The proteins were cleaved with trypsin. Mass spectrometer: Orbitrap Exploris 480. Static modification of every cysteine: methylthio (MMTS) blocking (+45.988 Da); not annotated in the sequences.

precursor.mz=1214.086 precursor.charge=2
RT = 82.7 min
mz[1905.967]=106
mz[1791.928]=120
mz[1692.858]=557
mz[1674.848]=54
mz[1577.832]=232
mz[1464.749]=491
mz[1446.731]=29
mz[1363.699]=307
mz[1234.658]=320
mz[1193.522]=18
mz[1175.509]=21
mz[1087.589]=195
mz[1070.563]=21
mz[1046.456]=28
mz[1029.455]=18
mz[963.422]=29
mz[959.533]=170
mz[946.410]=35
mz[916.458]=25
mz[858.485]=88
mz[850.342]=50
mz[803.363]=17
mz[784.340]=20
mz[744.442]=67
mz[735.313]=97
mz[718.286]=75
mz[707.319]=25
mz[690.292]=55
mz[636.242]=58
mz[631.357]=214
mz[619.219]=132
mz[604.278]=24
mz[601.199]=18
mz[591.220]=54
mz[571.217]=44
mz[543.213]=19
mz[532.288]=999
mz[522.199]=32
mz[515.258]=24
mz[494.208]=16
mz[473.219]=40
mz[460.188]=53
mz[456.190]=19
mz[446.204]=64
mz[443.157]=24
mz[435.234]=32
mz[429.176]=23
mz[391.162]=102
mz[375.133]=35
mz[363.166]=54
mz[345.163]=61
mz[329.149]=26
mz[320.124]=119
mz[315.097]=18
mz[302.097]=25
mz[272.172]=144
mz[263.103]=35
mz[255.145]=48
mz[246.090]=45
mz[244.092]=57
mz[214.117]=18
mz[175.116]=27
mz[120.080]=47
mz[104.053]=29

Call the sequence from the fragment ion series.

The precursor m/z of 1214.086 at charge 2+ translates to a neutral mass of 2426.157 Da.

y ions, from the C-terminus, starting at water plus a proton (19.018):
y2 272.172: +253.154 = a gap that could be P + R
y3 435.234: +163.062 = Y
y4 532.288: +97.054 = P
y5 631.357: +99.069 = V
y6 744.442: +113.085 = L/I
y7 858.485: +114.043 = N
y8 959.533: +101.048 = T
y9 1087.589: +128.056 = Q
y10 1234.658: +147.069 = F
y11 1363.699: +129.041 = E
y12 1464.749: +101.050 = T
y13 1577.832: +113.083 = L/I
y14 1692.858: +115.026 = D
y15 1791.928: +99.070 = V
y16 1905.967: +114.039 = N
From the end of the y ladder to the whole peptide (MH+): 521.20 = residues left unassigned

The b series is read from the N-terminus and starts from a proton (1.007):
b2 263.103: +262.096 = a gap that could be C(+45.99) + L/I, or D + F, or M + M
b3 320.124: +57.021 = G
b4 391.162: +71.038 = A
b5 522.199: +131.037 = M
b6 636.242: +114.043 = N
b7 735.313: +99.071 = V
b8 850.342: +115.029 = D
b9 963.422: +113.080 = L/I
b11 1193.522: +230.100 = a gap that could be E + T, or M + V

That gives (262.096 Da)GAMNVDLTEFQTNLVPY(253.154 Da); these steps do not settle the rest. L is written for L/I.

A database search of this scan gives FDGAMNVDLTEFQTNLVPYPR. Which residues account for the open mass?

262.096 = FD (calculated 262.095)
253.154 = PR (calculated 253.154)
Calculated mass 2426.158 Da; observed 2426.157 Da.

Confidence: confident, 99%
Peak labels:
| m/z | ion |
|---|---|
| 104.053 | imm M |
| 120.080 | imm F |
| 214.117 | NV internal |
| 244.092 | DGA internal |
| 246.090 | MN internal |
| 255.145 | y2-NH3 |
| 263.103 | b2 |
| 272.172 | y2 |
| 320.124 | b3 |
| 363.166 | a4 |
| 375.133 | DGAM internal |
| 391.162 | b4 |
| 435.234 | y3 |
| 460.188 | MNVD internal |
| 494.208 | a5 |
| 515.258 | y4-NH3 |
| 522.199 | b5 |
| 532.288 | y4 |
| 619.219 | b6-NH3 |
| 631.357 | y5 |
| 636.242 | b6 |
| 707.319 | a7 |
| 718.286 | b7-NH3 |
| 735.313 | b7 |
| 744.442 | y6 |
| 850.342 | b8 |
| 858.485 | y7 |
| 959.533 | y8 |
| 963.422 | b9 |
| 1046.456 | b10-H2O |
| 1070.563 | y9-NH3 |
| 1087.589 | y9 |
| 1175.509 | b11-H2O |
| 1193.522 | b11 |
| 1234.658 | y10 |
| 1363.699 | y11 |
| 1446.731 | y12-H2O |
| 1464.749 | y12 |
| 1577.832 | y13 |
| 1674.848 | y14-H2O |
| 1692.858 | y14 |
| 1791.928 | y15 |
| 1905.967 | y16 |